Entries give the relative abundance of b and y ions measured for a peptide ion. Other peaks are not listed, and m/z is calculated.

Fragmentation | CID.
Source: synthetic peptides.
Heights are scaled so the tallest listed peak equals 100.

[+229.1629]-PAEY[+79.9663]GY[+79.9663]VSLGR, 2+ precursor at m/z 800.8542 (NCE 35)
232.140	20	y2
266.166	1	y5 2+
327.223	6	b1
345.224	36	y3
387.681	2	y6 2+
398.260	57	b2
416.192	5	y7 2+
432.257	74	y4
527.303	97	b3
531.325	41	y5
602.228	9	y9 2+
637.746	8	y10 2+
770.332	89	b4
774.355	28	y6
827.354	21	b5
831.376	41	y7
1070.383	58	b6
1074.406	79	y8
1169.452	100	b7
1203.448	6	y9
1256.484	11	b8
1274.485	24	y10
1369.568	15	b9
1426.589	53	b10

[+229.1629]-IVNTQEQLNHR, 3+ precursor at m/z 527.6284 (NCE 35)
175.119	17	y1
213.614	3	y3 2+
270.156	6	y4 2+
312.178	33	y2
343.254	26	b1
398.707	1	y6 2+
426.221	89	y3
442.323	60	b2
462.736	7	y7 2+
513.260	52	y8 2+
539.305	81	y4
556.366	100	b3
570.281	6	y9 2+
619.815	4	y10 2+
657.413	52	b4
667.363	98	y5
703.883	21	b10 2+
785.472	48	b5
796.406	96	y6
914.514	24	b6
924.465	9	y7
1025.512	4	y8
1042.573	11	b7
1155.657	2	b8
1269.700	2	b9

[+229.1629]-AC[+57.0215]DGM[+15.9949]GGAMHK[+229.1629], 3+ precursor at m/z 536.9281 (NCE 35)
257.171	45	y2 2+
376.276	82	y1
386.720	9	y5 2+
415.231	18	y6 2+
461.238	9	b2
513.335	100	y2
517.260	91	y8 2+
576.265	64	b3
617.254	27	b10 2+
633.286	18	b4
644.375	18	y3
965.402	9	b8
1096.442	18	b9

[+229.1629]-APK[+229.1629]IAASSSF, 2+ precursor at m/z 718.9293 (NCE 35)
253.118	2	y2
301.207	23	b1
340.150	2	y3
398.260	1	b2
427.182	2	y4
470.323	42	b5 2+
498.219	2	y5
505.842	58	b6 2+
549.358	34	b7 2+
569.257	11	y6
592.874	70	b8 2+
636.390	100	b9 2+
682.341	3	y7
755.518	3	b3
868.602	7	b4
939.639	8	b5
1010.676	6	b6
1097.708	2	b7
1136.651	48	y9

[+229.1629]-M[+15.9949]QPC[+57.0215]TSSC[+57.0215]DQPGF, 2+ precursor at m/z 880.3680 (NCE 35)
320.160	56	y3
377.206	3	b1
448.219	2	y4
505.264	16	b2
563.246	2	y5
723.277	5	y6
762.348	9	b4
810.309	11	y7
863.395	22	b5
897.341	3	y8
950.427	17	b6
998.388	4	y9
1037.459	10	b7
1197.490	6	b8
1255.472	8	y11
1312.517	5	b9
1383.530	1	y12
1440.576	100	b10

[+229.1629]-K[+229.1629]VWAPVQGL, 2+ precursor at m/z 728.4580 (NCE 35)
317.182	4	y3
472.310	33	b4 2+
513.303	21	y5
520.836	15	b5 2+
570.371	33	b6 2+
584.340	12	y6
587.428	10	b1
634.400	100	b7 2+
662.911	54	b8 2+
686.497	11	b2
770.420	2	y7
869.488	2	y8
872.576	21	b3
943.613	58	b4
1139.734	14	b6

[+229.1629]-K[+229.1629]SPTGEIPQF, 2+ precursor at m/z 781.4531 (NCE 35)
294.145	2	y2
391.198	28	y3
465.295	2	b5 2+
504.282	3	y4
529.816	47	b6 2+
586.358	49	b7 2+
587.428	6	b1
634.884	7	b8 2+
674.460	3	b2
698.914	36	b9 2+
872.561	2	b4
888.446	1	y8
929.582	1	b5
975.478	1	y9
1058.625	25	b6
1171.709	100	b7

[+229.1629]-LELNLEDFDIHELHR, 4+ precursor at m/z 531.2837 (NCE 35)
312.178	2	y2
343.254	2	b1
346.185	1	y5 2+
402.727	10	y6 2+
425.262	6	y3
437.542	5	y10 3+
460.241	4	y7 2+
472.297	26	b2
475.237	29	y11 3+
513.251	9	y12 3+
550.946	1	y13 3+
554.305	3	y4
585.381	14	b3
591.289	100	y9 2+
655.810	93	y10 2+
699.424	37	b4
712.352	39	y11 2+
769.373	7	y12 2+
812.508	7	b5

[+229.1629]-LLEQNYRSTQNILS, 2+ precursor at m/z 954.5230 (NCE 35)
343.254	7	b1
456.338	6	b2
574.320	2	y5
585.381	10	b3
667.867	3	b9 2+
713.440	4	b4
731.896	5	b10 2+
762.399	1	y7
788.918	91	b11 2+
827.482	7	b5
845.460	100	b12 2+
902.002	100	b13 2+
918.500	4	y8
990.546	4	b6
1081.564	3	y9
1146.647	3	b7
1195.607	4	y10
1233.679	1	b8
1323.665	5	y11
1452.708	5	y12
1462.785	1	b10
1565.792	6	y13
1576.828	2	b11

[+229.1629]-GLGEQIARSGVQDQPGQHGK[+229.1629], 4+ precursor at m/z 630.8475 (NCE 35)
285.682	6	y3 2+
376.276	3	y1
378.222	2	y5 2+
400.276	1	b2
426.748	9	y6 2+
433.297	20	y2
490.777	2	y7 2+
527.814	1	b8 2+
570.356	13	y3
571.330	5	b9 2+
586.340	4	b4
599.841	2	b10 2+
602.997	2	y15 3+
645.683	5	y16 3+
649.375	5	b11 2+
690.365	2	y11 2+
696.698	7	b18 3+
698.415	2	y4
713.404	6	b12 2+
714.398	6	b5
715.705	3	b19 3+
733.881	1	y12 2+
755.436	4	y5
770.918	100	b13 2+
827.482	3	b6
834.947	45	b14 2+
852.489	4	y6
898.520	1	b7
911.984	6	b16 2+
968.022	1	y16 2+
976.013	14	b17 2+

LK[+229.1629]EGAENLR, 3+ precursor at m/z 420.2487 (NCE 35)
175.119	11	y1
201.627	3	y3 2+
236.178	23	b2 2+
266.148	2	y4 2+
288.203	13	y2
300.700	43	b3 2+
301.666	6	y5 2+
329.210	29	b4 2+
330.177	26	y6 2+
364.729	33	b5 2+
394.698	40	y7 2+
402.246	46	y3
429.250	5	b6 2+
471.349	100	b2
486.272	3	b7 2+
531.289	71	y4
542.814	4	b8 2+
573.327	34	y8 2+
600.392	12	b3
602.326	26	y5
657.413	2	b4
659.347	42	y6
728.450	1	b5
788.390	10	y7

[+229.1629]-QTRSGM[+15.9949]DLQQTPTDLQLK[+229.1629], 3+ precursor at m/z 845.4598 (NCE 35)
376.276	23	y1
489.360	31	y2
511.250	54	b7 2+
522.319	23	y7 2+
617.418	23	y3
631.822	15	b9 2+
695.851	46	b10 2+
700.901	8	y10 2+
730.502	77	y4
746.375	54	b11 2+
814.956	31	y12 2+
902.938	69	b14 2+
959.481	15	b15 2+
1021.493	8	b7
1023.510	23	b16 2+
1043.630	100	y7
1080.052	15	b17 2+
1144.677	23	y8
1513.879	15	y11